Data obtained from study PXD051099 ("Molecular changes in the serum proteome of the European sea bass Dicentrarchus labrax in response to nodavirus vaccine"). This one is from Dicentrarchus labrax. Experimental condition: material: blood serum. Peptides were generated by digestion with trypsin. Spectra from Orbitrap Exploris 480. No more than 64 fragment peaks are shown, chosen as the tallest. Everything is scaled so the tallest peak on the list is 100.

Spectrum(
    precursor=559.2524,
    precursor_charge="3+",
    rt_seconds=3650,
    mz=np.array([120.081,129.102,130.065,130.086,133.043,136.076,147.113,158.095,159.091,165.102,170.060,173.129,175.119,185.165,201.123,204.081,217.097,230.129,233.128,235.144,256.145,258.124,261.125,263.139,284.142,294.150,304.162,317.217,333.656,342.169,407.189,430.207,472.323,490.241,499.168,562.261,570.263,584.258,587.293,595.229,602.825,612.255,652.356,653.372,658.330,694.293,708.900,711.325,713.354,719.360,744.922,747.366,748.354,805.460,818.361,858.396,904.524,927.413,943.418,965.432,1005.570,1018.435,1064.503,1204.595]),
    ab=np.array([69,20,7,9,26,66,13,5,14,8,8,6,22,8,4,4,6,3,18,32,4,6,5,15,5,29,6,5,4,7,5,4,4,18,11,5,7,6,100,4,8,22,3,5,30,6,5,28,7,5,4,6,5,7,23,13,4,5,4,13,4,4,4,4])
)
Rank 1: NSC[Carbamidomethyl]HLVFC[Carbamidomethyl]APWER
Confidence in the match: 99%
Formula: C73H106N22O20S2
Mass error: -2.5 ppm
Bonds covered: 9 of 12
Source protein: trypsin (cfi, A0A8C4H1E1)
Protein positions: 74-86
Taxon: Dicentrarchus labrax
Observed mass: 1674.735 Da
Interpreted peaks:
120.08 imm(F)
133.04 imm(C(cam))
158.10 y_1-NH3+
159.09 imm(W)
175.12 y_1+
294.15 y_4++
304.16 y_2+
490.24 y_3+
499.17 b_4+
570.26 y_4-NH3+
584.26 a_5+
587.29 y_4+
595.23 b_5-NH3+
612.26 b_5+
658.33 y_5+
694.29 b_6-NH3+
711.33 b_6+
818.36 y_6+
858.40 b_7+
965.43 y_7+
1064.50 y_8+